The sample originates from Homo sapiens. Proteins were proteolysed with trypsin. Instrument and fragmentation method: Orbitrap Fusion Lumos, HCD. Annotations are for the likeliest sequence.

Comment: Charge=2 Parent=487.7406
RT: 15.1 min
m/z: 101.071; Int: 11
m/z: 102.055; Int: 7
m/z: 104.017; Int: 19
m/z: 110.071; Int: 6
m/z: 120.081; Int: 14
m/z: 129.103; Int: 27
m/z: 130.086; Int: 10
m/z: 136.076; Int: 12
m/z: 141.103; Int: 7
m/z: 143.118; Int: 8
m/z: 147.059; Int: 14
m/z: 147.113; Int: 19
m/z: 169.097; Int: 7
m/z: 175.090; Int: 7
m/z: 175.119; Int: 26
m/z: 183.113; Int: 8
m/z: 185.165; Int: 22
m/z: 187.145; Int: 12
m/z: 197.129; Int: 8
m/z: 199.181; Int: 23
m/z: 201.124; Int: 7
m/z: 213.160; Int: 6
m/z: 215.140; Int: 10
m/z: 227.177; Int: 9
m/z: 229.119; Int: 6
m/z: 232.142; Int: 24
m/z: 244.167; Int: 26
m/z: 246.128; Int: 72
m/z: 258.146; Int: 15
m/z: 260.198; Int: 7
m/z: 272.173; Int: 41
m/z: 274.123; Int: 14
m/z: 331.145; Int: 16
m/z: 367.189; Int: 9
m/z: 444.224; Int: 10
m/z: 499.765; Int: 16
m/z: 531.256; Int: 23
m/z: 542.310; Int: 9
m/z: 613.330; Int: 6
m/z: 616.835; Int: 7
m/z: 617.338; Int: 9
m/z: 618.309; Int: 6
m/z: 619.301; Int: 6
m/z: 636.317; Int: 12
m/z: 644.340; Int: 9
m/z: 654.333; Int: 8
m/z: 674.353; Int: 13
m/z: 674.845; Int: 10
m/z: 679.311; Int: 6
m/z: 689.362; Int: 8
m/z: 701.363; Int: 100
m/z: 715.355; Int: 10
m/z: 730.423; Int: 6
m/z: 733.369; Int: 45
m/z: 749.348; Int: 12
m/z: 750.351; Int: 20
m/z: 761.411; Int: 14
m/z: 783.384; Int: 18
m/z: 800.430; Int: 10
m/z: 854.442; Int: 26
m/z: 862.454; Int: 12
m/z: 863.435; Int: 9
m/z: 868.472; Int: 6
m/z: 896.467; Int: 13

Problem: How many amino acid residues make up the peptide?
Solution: Number of residues: 9.

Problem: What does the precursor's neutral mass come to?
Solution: Subtract 1.00728 from the m/z and multiply the result by 2: 973.467 Da.

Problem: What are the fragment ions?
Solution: 175.119 -> y1 +R, 232.142 -> y2 +G, 644.340 -> y6, 701.363 -> y7 +G, 800.430 -> y8 +V, 274.123 -> b2 +C(pam)V, 331.145 -> b3 +G, 147.059 -> a1, 246.128 -> a2, 258.146 -> internal GLS

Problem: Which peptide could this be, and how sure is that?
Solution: C(pam)VGLSPDGR
Probability correct: 90%

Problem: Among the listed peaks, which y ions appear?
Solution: y1, y2, y6, y7 and y8.

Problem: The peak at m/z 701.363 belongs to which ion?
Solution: m/z: 701.363 | Ion: y7 | Description: the last 7 residues (GLSPDGR), charge 1+